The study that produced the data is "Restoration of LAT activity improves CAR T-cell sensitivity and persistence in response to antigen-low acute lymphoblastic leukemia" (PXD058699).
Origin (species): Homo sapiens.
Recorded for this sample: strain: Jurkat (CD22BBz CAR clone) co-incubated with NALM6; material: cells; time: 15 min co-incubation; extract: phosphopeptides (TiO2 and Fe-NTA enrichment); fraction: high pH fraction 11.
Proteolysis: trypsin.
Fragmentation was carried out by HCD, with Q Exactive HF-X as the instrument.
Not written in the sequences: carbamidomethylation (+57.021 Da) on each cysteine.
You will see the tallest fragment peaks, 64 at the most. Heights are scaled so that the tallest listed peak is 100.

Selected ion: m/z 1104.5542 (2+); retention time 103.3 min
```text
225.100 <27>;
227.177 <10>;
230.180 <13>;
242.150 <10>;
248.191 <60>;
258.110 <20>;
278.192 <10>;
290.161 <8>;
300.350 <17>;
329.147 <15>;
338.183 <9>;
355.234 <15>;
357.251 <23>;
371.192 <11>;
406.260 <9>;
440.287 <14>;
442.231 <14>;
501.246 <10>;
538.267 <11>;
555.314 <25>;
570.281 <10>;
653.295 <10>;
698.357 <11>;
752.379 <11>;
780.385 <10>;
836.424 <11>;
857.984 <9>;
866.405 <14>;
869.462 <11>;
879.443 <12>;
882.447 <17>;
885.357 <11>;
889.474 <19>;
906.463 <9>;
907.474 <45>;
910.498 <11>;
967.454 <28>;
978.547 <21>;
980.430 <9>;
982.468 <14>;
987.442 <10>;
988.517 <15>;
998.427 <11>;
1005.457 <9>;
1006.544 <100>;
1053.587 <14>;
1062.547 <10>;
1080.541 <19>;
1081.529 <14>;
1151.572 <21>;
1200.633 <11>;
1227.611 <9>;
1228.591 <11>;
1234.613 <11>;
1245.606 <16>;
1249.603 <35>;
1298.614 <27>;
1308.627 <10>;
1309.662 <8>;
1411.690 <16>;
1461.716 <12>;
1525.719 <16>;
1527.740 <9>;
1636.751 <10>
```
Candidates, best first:
1) ILQEAQNLM(+15.99)ALTNVDT(+79.97)PLK	99%
Modified residues: oxidation on M9 and phosphorylation on T16
Elemental formula: C92H159N24O34PS
Bonds covered: 13 of 18
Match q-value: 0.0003
Protein: Cell division cycle 5-like protein (CDC5L, Q99459)
Measured neutral mass: 2207.094 Da
Stretches of unproven order: E4-A5, N13-V14, P17-K19
Identified fragments:
mz,ion
227.177,b2
329.147,internal QEA
355.234,b3
357.251,y3
371.192,internal LQE
440.287,y4-98
442.231,internal LQEA
538.267,y4
555.314,b5
653.295,y5
780.385,b7-17
866.405,y7
869.462,y8-98
910.498,b8
967.454,y8
982.468,y17-18^2
1053.587,y10-98
1080.541,y9
1151.572,y10
1200.633,y11-98
1234.613,y11-64
1298.614,y11
1411.690,y12
1525.719,y13
1636.751,y14-17